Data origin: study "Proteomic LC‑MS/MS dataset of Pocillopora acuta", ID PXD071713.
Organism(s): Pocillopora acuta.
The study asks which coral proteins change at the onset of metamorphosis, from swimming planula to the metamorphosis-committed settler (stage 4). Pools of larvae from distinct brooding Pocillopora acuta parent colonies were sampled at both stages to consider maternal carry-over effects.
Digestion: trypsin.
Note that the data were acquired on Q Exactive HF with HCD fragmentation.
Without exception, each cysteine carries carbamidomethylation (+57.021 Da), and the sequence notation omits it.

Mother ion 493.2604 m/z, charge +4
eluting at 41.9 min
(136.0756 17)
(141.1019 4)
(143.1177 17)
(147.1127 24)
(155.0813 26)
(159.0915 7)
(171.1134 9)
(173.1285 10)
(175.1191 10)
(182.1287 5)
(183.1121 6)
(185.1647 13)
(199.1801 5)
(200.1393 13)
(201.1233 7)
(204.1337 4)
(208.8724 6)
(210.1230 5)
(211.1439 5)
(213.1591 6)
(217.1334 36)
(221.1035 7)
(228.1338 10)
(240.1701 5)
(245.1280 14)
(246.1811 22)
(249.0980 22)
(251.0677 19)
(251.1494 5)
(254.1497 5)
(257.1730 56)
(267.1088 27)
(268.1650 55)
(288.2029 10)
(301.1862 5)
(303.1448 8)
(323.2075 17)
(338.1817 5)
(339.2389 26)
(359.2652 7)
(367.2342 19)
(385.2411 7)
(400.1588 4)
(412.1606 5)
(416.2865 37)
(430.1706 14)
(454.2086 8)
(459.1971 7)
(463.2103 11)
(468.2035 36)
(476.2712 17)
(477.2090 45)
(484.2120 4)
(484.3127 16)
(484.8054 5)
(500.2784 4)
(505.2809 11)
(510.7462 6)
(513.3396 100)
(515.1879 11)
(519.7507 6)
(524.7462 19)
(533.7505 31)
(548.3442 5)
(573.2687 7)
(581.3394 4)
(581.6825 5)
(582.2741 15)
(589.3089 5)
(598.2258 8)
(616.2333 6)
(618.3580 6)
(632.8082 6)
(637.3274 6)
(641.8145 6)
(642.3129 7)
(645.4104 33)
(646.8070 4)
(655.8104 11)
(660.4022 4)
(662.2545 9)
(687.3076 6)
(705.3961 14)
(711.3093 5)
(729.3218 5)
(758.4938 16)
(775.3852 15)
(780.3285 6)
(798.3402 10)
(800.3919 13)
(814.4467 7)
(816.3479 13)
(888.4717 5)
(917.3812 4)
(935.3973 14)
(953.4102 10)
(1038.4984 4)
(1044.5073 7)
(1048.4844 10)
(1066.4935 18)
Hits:
1. EHYADLSHLPFFPGLVK (secure, 99%)
Modified residues: none | Precursor error: +1.4 ppm | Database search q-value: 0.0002
Peaks accounted for: 147.1127 [y1] | 246.1811 [y2] | 359.2652 [y3] | 416.2865 [y4] | 513.3396 [y5] | 257.1730 [y5++] | 660.4022 [y6] | 267.1088 [b2] | 430.1706 [b3] | 616.2333 [b5] | 729.3218 [b6] | 816.3479 [b7] | 953.4102 [b8] | 477.2090 [b8++] | 1066.4935 [b9] | 533.7505 [b9++] | 582.2741 [b10++] | 655.8104 [b11++] | 249.0980 [b2-H2O] | 412.1606 [b3-H2O] | 598.2258 [b5-H2O] | 711.3093 [b6-H2O] | 798.3402 [b7-H2O] | 935.3973 [b8-H2O] | 468.2035 [b8-H2O++] | 1048.4844 [b9-H2O] | 524.7462 [b9-H2O++] | 573.2687 [b10-H2O++] | 646.8070 [b11-H2O++] | 1038.4984 [a9] | 143.1177 [internal-GL-CO] | 155.0813 [internal-PG] | 171.1134 [internal-GL] | 173.1285 [internal-LS-CO] | 183.1121 [internal-LS-H2O] | 185.1647 [internal-LV-CO] | 201.1233 [internal-LS] | 211.1439 [internal-LP] | 213.1591 [internal-LV] | 217.1334 [internal-PF-CO] | 245.1280 [internal-PF] | 251.1494 [internal-HL] | 268.1650 [internal-PGL] | 338.1817 [internal-LSH] | 367.2342 [internal-PGLV] | 505.2809 [internal-LPFF] | 136.0756 [imm Y]